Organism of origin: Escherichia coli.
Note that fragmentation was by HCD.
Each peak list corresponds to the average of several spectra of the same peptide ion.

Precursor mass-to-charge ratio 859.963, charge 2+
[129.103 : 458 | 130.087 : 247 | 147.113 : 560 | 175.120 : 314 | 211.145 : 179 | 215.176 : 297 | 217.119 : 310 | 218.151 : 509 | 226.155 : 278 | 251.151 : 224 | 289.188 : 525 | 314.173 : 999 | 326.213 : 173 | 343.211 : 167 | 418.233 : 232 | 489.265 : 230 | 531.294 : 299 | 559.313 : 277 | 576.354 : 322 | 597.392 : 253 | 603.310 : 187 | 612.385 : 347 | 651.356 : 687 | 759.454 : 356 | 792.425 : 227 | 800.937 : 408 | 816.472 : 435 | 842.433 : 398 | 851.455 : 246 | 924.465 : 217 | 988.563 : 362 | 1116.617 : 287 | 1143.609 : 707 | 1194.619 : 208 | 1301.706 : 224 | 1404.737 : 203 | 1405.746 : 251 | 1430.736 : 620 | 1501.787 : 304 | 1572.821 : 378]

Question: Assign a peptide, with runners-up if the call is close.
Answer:
  SVRVAVFTQGANAEAAK | 99%

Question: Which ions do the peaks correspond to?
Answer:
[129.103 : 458 y1-H2O | 130.087 : 247 y1-NH3 | 147.113 : 560 y1 | 175.120 : 314 none | 211.145 : 179 none | 215.176 : 297 none | 217.119 : 310 none | 218.151 : 509 y2 | 226.155 : 278 none | 251.151 : 224 none | 289.188 : 525 y3 | 314.173 : 999 none | 326.213 : 173 none | 343.211 : 167 b3 | 418.233 : 232 y4 | 489.265 : 230 y5 | 531.294 : 299 none | 559.313 : 277 none | 576.354 : 322 none | 597.392 : 253 none | 603.310 : 187 y6 | 612.385 : 347 b6 | 651.356 : 687 b13 2+ | 759.454 : 356 b7 | 792.425 : 227 none | 800.937 : 408 none | 816.472 : 435 none | 842.433 : 398 none | 851.455 : 246 precursor-NH3 2+ | 924.465 : 217 none | 988.563 : 362 b9 | 1116.617 : 287 b11 | 1143.609 : 707 none | 1194.619 : 208 none | 1301.706 : 224 b13 | 1404.737 : 203 none | 1405.746 : 251 none | 1430.736 : 620 b14 | 1501.787 : 304 b15 | 1572.821 : 378 b16]

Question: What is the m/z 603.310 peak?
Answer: That's y6 at m/z 603.310, in other words the last 6 residues (NAEAAK), charge 1+.

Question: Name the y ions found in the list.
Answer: y1, y2, y3, y4, y5 and y6.

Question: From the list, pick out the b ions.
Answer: b3, b6, b7, b9, b11, b13, b14, b15 and b16.